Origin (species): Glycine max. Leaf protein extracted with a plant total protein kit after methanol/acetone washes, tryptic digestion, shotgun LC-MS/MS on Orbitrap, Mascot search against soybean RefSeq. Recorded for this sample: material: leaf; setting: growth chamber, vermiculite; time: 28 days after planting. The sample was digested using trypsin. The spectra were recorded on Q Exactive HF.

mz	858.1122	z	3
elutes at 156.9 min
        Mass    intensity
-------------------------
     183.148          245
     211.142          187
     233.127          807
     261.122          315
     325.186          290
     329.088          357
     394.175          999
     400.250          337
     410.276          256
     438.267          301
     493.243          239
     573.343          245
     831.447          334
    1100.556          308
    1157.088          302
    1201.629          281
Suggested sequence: YPLGGIISAIENAFHASPQIVC(cam)SK 60%
Fragment annotation:
y3	394.18
a2	233.13
y7	831.45
b2	261.12
int. PLGG	325.19
int. PL-CO	183.15
y4	493.24
int. PL	211.14